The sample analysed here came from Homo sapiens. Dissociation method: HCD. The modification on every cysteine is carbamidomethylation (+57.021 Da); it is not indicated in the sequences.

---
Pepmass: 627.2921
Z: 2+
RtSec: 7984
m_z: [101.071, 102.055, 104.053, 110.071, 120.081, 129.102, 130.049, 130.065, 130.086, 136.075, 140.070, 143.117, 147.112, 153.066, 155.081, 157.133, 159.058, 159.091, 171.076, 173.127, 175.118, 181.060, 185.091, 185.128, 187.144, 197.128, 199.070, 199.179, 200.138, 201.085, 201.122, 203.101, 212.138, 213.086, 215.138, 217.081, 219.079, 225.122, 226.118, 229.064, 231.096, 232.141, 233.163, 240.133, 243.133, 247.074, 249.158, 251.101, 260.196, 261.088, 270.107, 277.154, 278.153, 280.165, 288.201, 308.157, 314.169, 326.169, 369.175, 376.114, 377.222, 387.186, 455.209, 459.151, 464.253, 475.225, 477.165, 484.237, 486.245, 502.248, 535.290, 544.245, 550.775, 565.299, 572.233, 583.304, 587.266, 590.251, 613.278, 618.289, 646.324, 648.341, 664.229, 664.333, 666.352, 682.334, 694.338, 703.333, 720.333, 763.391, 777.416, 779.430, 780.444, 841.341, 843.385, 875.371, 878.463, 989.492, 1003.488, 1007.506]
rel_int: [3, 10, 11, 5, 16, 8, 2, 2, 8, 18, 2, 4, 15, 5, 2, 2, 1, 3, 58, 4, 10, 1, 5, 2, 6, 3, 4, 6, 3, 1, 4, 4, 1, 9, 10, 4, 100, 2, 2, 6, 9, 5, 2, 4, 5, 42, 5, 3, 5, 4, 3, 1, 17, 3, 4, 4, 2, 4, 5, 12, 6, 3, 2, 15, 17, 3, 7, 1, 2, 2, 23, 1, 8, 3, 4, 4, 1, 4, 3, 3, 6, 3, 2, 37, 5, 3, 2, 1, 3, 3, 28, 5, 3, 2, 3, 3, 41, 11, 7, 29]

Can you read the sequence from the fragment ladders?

Precursor: m/z 627.2921; charge: 2+; neutral mass: 1252.570 Da.

y series read C-terminus first; origin at water plus a proton (19.018):
y1 147.112: +128.094 = K
y2 278.153: +131.041 = M
y3 377.222: +99.069 = V
y4 464.253: +87.031 = S
y5 535.290: +71.037 = A
y6 664.333: +129.043 = E
y7 777.416: +113.083 = L/I
y8 878.463: +101.047 = T
y9 1007.506: +129.043 = E
Intact peptide (MH+) less the final y ion: 246.07 = maybe D + M; order not shown

b ladder, read from the N-terminal end, beginning with a proton (1.007):
b2 247.074: +246.067 = maybe D + M; order not shown
b3 376.114: +129.040 = E
b4 477.165: +101.051 = T
b5 590.251: +113.086 = L/I

What the steps support is [246.067 Da]ETLEASVMK; they leave the rest open. Leu and Ile weigh the same, so both are written L.

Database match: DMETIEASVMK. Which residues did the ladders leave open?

The gap of 246.067 is DM, calculated 246.067.
Total: 1252.568 Da calculated, 1252.570 Da from the precursor.

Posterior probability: 0.99
Ions assigned: 102.055 immonium E; 104.053 immonium M; 129.102 y1-H2O+; 130.086 y1-NH3+; 147.112 y1+; 187.144 internal TI-CO; 197.128 internal TI-H2O; 201.085 internal EA; 203.101 internal ET-CO; 213.086 internal ET-H2O; 215.138 internal TI; 219.079 a2+; 225.122 internal IE-H2O; 229.064 b2-H2O+; 231.096 internal ET; 243.133 internal IE; 247.074 b2+; 261.088 internal ME; 278.153 y2+; 314.169 internal IEA; 376.114 b3+; 377.222 y3+; 387.186 internal EASV; 459.151 b4-H2O+; 464.253 y4+; 477.165 b4+; 535.290 y5+; 572.233 b5-H2O+; 590.251 b5+; 618.289 prec-H2O++; 646.324 y6-H2O+; 664.333 y6+; 777.416 y7+; 878.463 y8+; 989.492 y9-H2O+; 1007.506 y9+